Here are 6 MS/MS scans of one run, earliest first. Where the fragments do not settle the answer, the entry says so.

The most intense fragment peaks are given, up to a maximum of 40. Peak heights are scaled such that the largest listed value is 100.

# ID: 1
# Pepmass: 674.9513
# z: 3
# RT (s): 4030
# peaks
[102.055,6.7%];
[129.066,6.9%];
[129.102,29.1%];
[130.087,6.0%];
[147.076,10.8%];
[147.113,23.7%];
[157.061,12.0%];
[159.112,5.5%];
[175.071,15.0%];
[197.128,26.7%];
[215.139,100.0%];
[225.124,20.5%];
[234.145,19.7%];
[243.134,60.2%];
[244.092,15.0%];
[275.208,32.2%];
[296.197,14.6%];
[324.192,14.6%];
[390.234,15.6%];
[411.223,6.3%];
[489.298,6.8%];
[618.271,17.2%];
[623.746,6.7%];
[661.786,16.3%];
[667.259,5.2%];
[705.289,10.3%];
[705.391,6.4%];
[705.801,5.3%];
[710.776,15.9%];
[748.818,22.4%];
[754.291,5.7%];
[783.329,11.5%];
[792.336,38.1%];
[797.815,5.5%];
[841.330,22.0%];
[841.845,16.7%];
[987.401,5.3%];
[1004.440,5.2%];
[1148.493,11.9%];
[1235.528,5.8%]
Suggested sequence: ELVSSSSSGSDS[Phospho]DSEVDKK 50% or ELVSSSSSGSDSDS[Phospho]EVDKK 45%
Fragment ions, taking the likeliest candidate:
215.139,a2
243.134,b2
792.336,y16-H3PO4(2+)
275.208,y2
129.102,y1-H2O
147.113,y1
748.818,y15-H3PO4(2+)
841.330,y16(2+)
225.124,b2-H2O
618.271,y12-H3PO4(2+)
661.786,y13-H3PO4(2+)
710.776,y13(2+)
390.234,y3
175.071,internal SS
324.192,b3-H2O
157.061,internal SS-H2O
147.076,internal SS-CO
489.298,y4
102.055,a1
623.746,y11(2+)
411.223,b4-H2O
130.087,y1-NH3
1235.528,y12-H3PO4
754.291,y14(2+)
797.815,y15(2+)
987.401,y8
667.259,y12(2+)

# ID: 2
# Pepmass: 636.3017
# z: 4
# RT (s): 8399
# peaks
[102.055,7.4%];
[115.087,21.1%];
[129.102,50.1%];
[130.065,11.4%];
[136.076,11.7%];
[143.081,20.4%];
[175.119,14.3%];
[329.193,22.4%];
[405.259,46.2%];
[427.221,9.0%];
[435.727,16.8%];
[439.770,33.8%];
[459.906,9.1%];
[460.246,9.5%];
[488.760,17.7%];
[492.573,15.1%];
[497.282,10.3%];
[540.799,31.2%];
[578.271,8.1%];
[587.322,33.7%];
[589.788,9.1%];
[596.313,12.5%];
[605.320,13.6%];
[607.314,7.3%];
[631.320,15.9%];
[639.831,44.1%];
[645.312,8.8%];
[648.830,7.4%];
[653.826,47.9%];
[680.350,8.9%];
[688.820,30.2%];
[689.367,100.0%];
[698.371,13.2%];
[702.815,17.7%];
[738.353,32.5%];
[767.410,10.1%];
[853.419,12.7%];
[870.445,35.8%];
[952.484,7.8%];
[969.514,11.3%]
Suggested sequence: AALKEWNGVVS[Phospho]ESDS[Phospho]PVKRPGR 99%
Fragment ions:
405.259,y7(2+)
870.445,b8
439.770,y8-H3PO4(2+)
738.353,y13-H3PO4(2+)
540.799,y10-H3PO4(2+)
688.820,y12-H3PO4(2+)
329.193,y3
115.087,a2
143.081,b2
488.760,y8(2+)
435.727,b8(2+)
175.119,y1
605.320,y11-H3PO4(2+)
853.419,b8-NH3
969.514,b9
497.282,y9-H3PO4(2+)
589.788,y10(2+)
952.484,b9-NH3
102.055,imm. E

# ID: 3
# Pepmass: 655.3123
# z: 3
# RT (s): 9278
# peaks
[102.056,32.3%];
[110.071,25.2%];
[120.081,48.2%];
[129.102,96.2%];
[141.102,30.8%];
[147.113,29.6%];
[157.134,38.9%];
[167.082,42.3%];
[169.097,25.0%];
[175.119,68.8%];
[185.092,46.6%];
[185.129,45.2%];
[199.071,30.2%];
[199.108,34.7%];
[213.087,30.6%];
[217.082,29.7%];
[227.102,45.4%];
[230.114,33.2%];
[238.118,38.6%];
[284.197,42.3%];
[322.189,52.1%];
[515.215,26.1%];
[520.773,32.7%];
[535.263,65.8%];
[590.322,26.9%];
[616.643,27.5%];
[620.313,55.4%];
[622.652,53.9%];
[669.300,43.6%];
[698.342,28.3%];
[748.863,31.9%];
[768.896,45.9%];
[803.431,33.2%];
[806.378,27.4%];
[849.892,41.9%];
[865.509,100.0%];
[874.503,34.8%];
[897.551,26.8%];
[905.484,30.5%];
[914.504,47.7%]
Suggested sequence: ESIPSLPQSPMRETPS[Phospho]K 30% or ESIPSLPQS[Phospho]PMRETPSK 30% or ESIPSLPQSPMRET[Phospho]PSK 25%
Fragment ions, taking the likeliest candidate:
129.102,y1-H2O
620.313,y11-H3PO4(2+)
622.652,parent-H3PO4(3+)
768.896,y14-H3PO4(2+)
669.300,y11(2+)
102.056,a1
199.071,b2-H2O
217.082,b2
147.113,y1

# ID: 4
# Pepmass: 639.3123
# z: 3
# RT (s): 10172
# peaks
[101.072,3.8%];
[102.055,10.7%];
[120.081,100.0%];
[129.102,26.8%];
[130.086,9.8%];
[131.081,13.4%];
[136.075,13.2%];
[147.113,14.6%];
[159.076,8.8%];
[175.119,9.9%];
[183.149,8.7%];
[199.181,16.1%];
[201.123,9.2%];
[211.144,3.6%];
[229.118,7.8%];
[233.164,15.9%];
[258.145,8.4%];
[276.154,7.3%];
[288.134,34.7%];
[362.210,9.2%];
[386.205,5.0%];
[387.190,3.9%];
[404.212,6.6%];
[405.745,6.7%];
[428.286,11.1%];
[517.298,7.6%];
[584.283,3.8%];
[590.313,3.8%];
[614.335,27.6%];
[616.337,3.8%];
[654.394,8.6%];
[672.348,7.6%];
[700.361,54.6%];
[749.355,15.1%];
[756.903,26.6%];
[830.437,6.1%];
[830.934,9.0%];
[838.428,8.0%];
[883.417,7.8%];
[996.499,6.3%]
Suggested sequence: GTFLGDS[Phospho]GSREVLLQEK 55% or GTFLGDSGS[Phospho]REVLLQEK 40%
Fragment ions, taking the likeliest candidate:
120.081,imm. F
700.361,y13-H3PO4(2+)
288.134,b3-H2O
614.335,y11-H3PO4(2+)
129.102,y1-H2O
756.903,y14-H3PO4(2+)
749.355,y13(2+)
147.113,y1
131.081,a2
102.055,imm. E
130.086,y1-NH3
201.123,internal EV-CO
362.210,internal TFL
830.934,y15-H3PO4(2+) isotope
159.076,b2
258.145,y2-H2O
229.118,internal EV
517.298,y4
276.154,y2
404.212,y3
830.437,y15-H3PO4(2+)
386.205,y3-H2O
387.190,y3-NH3
101.072,imm. Q

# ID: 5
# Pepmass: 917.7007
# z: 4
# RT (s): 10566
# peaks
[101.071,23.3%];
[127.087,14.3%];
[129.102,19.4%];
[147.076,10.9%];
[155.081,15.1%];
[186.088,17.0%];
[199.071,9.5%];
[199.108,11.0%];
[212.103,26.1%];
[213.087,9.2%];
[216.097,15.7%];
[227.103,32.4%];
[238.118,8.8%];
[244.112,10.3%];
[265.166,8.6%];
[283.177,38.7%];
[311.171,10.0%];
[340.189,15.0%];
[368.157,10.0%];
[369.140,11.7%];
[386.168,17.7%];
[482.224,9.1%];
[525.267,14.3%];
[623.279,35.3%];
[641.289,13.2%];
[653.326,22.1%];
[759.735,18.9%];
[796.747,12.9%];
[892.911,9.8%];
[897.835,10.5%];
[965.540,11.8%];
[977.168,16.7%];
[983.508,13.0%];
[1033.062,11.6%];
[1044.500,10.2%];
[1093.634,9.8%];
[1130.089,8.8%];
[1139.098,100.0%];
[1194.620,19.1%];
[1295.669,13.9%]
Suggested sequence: QSST[Phospho]PSAPELGQQPDVNISEWKDKPTHEILQK 50% or QSS[Phospho]TPSAPELGQQPDVNISEWKDKPTHEILQK 30% or QSSTPS[Phospho]APELGQQPDVNISEWKDKPTHEILQK 5%
Fragment ions, taking the likeliest candidate:
1139.098,y19(2+)
227.103,internal PE
101.071,a1
653.326,internal PELGQQ
129.102,y1-H2O
1194.620,y20-NH3(2+)
759.735,y19(3+)
386.168,b4-H3PO4
186.088,internal GQ
977.168,y25(3+)
216.097,b2
340.189,internal PEL
525.267,internal PELGQ
1295.669,y22(2+)
641.289,b7-H3PO4
983.508,y16(2+)
965.540,y8
1033.062,y17(2+)
199.108,internal PT
368.157,internal THE
1093.634,y9
199.071,b2-NH3
213.087,internal PD
482.224,internal PSAPE
1130.089,y19-H2O(2+)

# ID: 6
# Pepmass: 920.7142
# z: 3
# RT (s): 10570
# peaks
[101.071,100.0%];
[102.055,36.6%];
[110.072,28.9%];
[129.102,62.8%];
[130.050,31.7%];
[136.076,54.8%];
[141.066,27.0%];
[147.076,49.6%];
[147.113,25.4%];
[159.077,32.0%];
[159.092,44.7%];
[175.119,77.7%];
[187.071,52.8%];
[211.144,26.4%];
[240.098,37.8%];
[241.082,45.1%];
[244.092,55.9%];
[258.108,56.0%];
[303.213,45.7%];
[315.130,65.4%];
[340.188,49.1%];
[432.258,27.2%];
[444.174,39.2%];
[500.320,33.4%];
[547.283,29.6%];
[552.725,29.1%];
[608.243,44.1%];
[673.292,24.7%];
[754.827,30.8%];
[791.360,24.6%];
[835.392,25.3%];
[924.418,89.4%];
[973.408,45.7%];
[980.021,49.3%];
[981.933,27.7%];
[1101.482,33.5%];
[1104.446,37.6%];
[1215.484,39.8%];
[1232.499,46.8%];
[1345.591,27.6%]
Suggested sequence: ADQEQQDPLEYLQS[Phospho]DEEDDEKR 99%
Fragment ions:
101.071,imm. Q
924.418,y15-H3PO4(2+)
175.119,y1
315.130,b3
258.108,internal QE
244.092,internal DQ
136.076,imm. Y
187.071,b2
340.188,internal PLE
1232.499,y10-H3PO4
973.408,y15(2+)
303.213,y2
444.174,b4
240.098,internal QE-H2O
1104.446,y9-H3PO4
102.055,imm. E
159.077,a2
754.827,y12-H3PO4(2+)
547.283,y4
552.725,y9-H3PO4(2+)
981.933,y16-H3PO4(2+)
1345.591,y11-H3PO4
432.258,y3
211.144,internal PL
673.292,y11-H3PO4(2+)
791.360,y6

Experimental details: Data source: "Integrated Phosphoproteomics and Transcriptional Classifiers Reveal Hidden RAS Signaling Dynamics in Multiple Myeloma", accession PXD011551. The origin of the sample is Homo sapiens. Sample details: health: multiple myeloma; strain: MM.1S; extract: phosphopeptide enrichment (Fe3+-IMAC). The protein sample was treated with trypsin for digestion. Spectra were acquired by HCD fragmentation; the instrument was Q Exactive Plus.